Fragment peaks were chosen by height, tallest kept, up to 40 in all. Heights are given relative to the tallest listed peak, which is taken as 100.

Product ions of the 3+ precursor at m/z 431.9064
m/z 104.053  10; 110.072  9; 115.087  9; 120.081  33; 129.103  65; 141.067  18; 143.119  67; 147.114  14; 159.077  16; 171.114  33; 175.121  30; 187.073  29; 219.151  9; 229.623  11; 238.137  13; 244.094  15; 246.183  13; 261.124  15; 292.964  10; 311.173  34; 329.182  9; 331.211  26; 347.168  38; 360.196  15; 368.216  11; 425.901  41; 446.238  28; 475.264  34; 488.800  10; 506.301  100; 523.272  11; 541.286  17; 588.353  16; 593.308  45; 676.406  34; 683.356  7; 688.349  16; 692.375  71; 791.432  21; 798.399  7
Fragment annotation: 104.053: imm M; 120.081: imm F; 159.077: a(2); 175.121: y(1); 187.073: b(2); 229.623: y(4)-NH3²⁺; 238.137: y(4)²⁺; 347.168: y(3); 368.216: y(6)²⁺; 425.901: precursor-H2O³⁺; 475.264: y(4); 488.800: y(8)²⁺; 541.286: b(5)-H2O; 588.353: y(5); 688.349: b(6)-H2O
Best match: EGMKLFLKGDR [99%]
Modifications: none | Molecular formula: C57H96N16O16S | Calculated mass: 1292.6911 Da | Bond coverage: 7 of 10 | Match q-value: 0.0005 | Protein match: Small ribosomal subunit protein uS4 (rpsD, A0A8S0XVB0) | Taxon: Acididesulfobacillus acetoxydans | Neutral mass: 1292.697 Da | Residues whose order the peaks leave open: E1-G2, K4-L5, G9-D10

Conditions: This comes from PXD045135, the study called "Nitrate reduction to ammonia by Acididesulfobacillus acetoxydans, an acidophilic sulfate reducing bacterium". Sample organism: Acididesulfobacillus acetoxydans. Conditions of this sample: strain: DSM 29876; material: cells; medium: anoxic basal medium with glycerol and yeast extract; time: mid-exponential phase; treatment: sulfate as electron acceptor (20 mM sulfate). Cleavage enzyme: trypsin. The measurements used Orbitrap Exploris 480 as the mass spectrometer and HCD for fragmentation.